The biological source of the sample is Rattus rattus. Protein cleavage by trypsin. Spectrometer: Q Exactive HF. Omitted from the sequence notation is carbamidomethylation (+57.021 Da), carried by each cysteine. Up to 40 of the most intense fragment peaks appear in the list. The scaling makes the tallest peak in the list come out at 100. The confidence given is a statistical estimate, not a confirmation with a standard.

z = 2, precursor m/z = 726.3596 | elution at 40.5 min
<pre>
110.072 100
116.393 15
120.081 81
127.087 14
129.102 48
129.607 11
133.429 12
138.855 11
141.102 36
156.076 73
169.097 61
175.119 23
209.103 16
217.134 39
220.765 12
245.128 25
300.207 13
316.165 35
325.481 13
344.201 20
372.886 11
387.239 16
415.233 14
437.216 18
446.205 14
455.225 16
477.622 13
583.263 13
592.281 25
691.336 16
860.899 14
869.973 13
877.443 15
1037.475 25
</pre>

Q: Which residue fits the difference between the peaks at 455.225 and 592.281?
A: The gap is 137.056, which matches histidine (H), residue mass 137.059.

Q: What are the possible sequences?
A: APFVCSVVHEGLH
Confidence: firm, 99%

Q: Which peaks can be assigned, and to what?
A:
| m/z | ion |
|---|---|
| 156.076 | y_1 |
| 455.225 | y_4 |
| 592.281 | y_5 |
| 877.443 | y_8 |
| 1037.475 | y_9 |
| 169.097 | b_2 |
| 316.165 | b_3 |
| 415.233 | b_4 |
| 437.216 | y_4-18 |
| 141.102 | a_2 |
| 387.239 | a_4 |
| 217.134 | internal PF-28 |
| 245.128 | internal PF |
| 446.205 | internal VCSV |
| 110.072 | imm. H |
| 120.081 | imm. F |

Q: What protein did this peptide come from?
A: Ig gamma-2B chain C region (Igh-1a, P20761, Rattus norvegicus), residues 307 to 319 (other genes whose proteins hold it: 2).

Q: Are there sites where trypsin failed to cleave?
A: None were missed.

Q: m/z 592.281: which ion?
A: That's y_5 at m/z 592.281, in other words the last 5 residues (HEGLH), charge 1+.